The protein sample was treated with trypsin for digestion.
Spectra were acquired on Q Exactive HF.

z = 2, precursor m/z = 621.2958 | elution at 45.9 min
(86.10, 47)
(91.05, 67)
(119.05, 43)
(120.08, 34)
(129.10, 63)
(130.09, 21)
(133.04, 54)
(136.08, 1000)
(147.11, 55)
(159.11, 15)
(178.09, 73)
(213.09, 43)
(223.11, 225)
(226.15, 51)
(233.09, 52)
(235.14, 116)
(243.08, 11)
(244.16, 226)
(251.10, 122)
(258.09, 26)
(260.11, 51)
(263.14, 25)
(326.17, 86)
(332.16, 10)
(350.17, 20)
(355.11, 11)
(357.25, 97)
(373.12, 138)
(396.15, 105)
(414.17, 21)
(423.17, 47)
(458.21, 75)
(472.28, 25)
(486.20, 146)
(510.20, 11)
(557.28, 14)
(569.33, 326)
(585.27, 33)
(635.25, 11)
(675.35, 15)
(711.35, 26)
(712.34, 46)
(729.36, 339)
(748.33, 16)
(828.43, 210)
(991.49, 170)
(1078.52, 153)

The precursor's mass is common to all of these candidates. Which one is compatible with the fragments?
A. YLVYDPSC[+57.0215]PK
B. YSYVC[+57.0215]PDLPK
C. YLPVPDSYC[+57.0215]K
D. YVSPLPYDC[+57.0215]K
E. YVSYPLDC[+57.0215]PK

Answer: B
How many b and y ions does each candidate match? 3 for A, 11 for B, 2 for C, 4 for D and 6 for E.

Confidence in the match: 99%
Fragment matches: {"147.11": "y1", "244.16": "y2", "357.25": "y3", "472.28": "y4", "569.33": "y5", "729.36": "y6", "828.43": "y7", "991.49": "y8", "1078.52": "y9", "251.10": "b2", "414.17": "b3", "129.10": "y1-H2O", "130.09": "y1-NH3", "226.15": "y2-H2O", "711.35": "y6-H2O", "712.34": "y6-NH3", "233.09": "b2-H2O", "396.15": "b3-H2O", "223.11": "a2", "213.09": "internal PD", "235.14": "internal YV-CO", "258.09": "internal C[+57.0215]P", "260.11": "internal VC[+57.0215]", "263.14": "internal YV", "326.17": "internal PDL", "332.16": "internal SYV-H2O", "350.17": "internal SYV", "373.12": "internal C[+57.0215]PD", "423.17": "internal YVC[+57.0215]", "486.20": "internal C[+57.0215]PDL", "510.20": "internal SYVC[+57.0215]", "86.10": "L/I immonium", "133.04": "C(cam) immonium", "136.08": "Y immonium"}